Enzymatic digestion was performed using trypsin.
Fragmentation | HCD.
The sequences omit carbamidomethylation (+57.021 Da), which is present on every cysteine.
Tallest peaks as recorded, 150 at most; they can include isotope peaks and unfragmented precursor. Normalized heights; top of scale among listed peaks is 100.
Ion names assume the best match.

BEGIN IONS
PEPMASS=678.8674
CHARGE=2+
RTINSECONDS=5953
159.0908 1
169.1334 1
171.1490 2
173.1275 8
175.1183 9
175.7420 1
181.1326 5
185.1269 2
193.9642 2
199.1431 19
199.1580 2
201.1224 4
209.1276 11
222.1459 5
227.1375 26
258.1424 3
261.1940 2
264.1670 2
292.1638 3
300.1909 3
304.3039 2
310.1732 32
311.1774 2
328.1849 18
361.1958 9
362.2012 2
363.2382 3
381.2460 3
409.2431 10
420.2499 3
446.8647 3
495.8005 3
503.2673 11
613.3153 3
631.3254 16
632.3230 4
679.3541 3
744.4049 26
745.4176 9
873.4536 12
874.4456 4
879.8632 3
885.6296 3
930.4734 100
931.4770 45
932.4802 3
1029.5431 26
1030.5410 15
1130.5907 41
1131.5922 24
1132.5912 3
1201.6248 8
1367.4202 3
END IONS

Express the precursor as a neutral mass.
The value is 1355.720 Da, the product of (m/z − 1.00728) and 2.

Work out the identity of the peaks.
175.1183 -> y1, 361.1958 -> y2, 503.2673 -> y4, 631.3254 -> y5, 744.4049 -> y6, 873.4536 -> y7, 930.4734 -> y8, 1029.5431 -> y9, 1130.5907 -> y10, 1201.6248 -> y11, 227.1375 -> b2, 328.1849 -> b3, 613.3153 -> b6, 209.1276 -> b2-18, 310.1732 -> b3-18, 409.2431 -> b4-18, 199.1431 -> a2, 300.1909 -> a3, 173.1275 -> TV-28 internal, 201.1224 -> TV internal, 258.1424 -> TVG internal, 159.0908 -> immonium W, 311.1774 -> b3-18 M+1, 362.2012 -> y2 M+1, 632.3230 -> y5 M+1, 931.4770 -> y8 M+1, 932.4802 -> y8 M+2, 1030.5410 -> y9 M+1, 1131.5922 -> y10 M+1, 1132.5912 -> y10 M+2

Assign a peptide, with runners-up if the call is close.
[+42.0106]-LATVGELQAAWR
Match probability: 99%
Other contenders: none

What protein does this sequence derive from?
Versican core protein (VCAN, P13611), residues 277 to 288.

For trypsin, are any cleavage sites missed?
No missed sites.